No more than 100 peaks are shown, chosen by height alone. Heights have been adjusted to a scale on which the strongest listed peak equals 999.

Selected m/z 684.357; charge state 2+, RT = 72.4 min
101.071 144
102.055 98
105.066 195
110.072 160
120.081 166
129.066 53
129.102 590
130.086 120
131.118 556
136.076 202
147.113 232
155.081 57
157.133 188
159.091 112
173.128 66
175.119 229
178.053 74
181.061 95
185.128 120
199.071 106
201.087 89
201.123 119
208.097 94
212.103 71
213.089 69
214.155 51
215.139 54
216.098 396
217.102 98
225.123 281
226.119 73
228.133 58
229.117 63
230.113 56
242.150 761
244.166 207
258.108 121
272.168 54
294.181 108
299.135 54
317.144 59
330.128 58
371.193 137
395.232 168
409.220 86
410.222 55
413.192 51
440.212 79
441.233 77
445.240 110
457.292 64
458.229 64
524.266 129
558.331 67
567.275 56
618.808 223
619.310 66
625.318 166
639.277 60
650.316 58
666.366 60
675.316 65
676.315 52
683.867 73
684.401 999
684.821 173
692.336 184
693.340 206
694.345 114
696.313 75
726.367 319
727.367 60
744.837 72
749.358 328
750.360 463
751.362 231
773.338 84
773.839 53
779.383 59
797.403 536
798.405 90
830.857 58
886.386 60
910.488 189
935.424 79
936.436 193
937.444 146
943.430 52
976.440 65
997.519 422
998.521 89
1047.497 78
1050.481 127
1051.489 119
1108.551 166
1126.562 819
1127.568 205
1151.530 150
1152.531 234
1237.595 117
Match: LQESLATTETFK (0.99)
Mods: none
Share of listed intensity explained: 41%
Cleavages seen: 9 of 11
Species: Mus musculus
Observed mass: 1366.699 Da
Order taken from the database: L1-Q2, T8-E9
What each peak is: imm(Q) = 101.07, imm(E) = 102.06, imm(F) = 120.08, y1-H2O = 129.10, y1-NH3 = 130.09, y1 = 147.11, a2 = 214.16, b2-NH3 = 225.12, b2 = 242.15, y2 = 294.18, b3 = 371.19, y3 = 395.23, b4-H2O = 440.21, b4 = 458.23, y11-H2O^2 = 618.81, y11-H2O^2+i = 619.31, y5 = 625.32, y6 = 726.37, y6+i = 727.37, y7 = 797.40, y7+i = 798.41, y8 = 910.49, y9 = 997.52, y9+i = 998.52, y10-H2O = 1108.55, y10 = 1126.56, y10+i = 1127.57, y11-NH3 = 1237.60
Probable second peptide in the scan: SQTNWGPGESFR, 2+, precursor 683.31. Ions: y1 = 175.12, b2 = 216.10, b3 = 317.14, y3 = 409.22, y6 = 692.34, y7 = 749.36

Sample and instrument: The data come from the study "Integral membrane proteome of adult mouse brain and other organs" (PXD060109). The sample material stems from Mus musculus. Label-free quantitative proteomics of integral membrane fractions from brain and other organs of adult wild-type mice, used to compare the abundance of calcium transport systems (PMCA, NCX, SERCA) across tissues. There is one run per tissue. Conditions of this sample: genotype: wild type; material: lung; extract: integral membrane fraction (carbonate-extracted); time: adult. The proteins were cleaved with trypsin.